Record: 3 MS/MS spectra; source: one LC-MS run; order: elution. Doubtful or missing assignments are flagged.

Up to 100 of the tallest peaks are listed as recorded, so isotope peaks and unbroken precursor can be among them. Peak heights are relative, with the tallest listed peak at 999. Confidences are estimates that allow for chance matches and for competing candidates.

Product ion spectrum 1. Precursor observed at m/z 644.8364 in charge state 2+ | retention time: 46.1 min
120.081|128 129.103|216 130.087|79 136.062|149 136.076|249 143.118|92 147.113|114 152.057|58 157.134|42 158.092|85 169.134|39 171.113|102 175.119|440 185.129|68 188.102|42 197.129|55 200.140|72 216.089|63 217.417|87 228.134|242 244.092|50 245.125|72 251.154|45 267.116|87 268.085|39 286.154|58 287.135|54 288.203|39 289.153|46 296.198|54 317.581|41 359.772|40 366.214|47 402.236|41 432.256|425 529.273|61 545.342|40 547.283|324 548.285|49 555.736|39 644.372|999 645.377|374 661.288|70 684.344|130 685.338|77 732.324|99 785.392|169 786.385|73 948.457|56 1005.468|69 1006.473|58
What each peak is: none
Leading candidate: no reliable match

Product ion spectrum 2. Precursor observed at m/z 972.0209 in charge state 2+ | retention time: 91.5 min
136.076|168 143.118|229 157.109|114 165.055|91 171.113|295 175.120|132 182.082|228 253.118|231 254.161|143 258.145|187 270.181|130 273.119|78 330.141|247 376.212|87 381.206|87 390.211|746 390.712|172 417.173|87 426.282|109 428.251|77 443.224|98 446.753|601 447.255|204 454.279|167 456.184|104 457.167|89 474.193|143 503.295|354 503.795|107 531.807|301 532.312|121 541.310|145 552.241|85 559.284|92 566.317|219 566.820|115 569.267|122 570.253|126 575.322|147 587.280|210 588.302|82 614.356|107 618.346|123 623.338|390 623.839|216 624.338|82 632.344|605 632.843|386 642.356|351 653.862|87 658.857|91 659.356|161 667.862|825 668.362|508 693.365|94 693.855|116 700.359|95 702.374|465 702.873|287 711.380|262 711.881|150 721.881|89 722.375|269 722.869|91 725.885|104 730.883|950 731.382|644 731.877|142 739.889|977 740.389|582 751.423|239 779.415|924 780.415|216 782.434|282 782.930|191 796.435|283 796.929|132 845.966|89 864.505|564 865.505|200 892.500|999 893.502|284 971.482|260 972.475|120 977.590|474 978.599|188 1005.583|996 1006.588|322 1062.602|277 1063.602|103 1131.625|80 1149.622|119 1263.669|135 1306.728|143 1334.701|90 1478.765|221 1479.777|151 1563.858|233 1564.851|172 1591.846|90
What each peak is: none
Leading candidate: no confident match

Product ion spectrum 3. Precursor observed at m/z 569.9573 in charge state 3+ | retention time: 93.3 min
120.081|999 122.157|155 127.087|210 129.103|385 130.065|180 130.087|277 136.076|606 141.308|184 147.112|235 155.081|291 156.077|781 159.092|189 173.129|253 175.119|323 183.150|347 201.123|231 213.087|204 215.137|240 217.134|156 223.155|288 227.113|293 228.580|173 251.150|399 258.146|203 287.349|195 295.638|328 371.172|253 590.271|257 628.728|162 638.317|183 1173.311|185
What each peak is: none
Leading candidate: no peptide assigned

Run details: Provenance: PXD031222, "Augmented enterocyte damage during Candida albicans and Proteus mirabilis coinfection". The study covers Candida albicans and Proteus mirabilis HI4320. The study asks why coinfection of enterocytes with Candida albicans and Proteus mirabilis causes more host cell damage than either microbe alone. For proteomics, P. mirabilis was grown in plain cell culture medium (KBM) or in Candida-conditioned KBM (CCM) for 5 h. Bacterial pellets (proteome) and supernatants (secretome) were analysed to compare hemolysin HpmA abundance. Recorded for this sample: strain: HI4320; medium: KBM cell culture medium; treatment: none (unconditioned medium); time: 5 h. Proteins were cut into peptides with trypsin. Analysis was carried out on Q Exactive HF.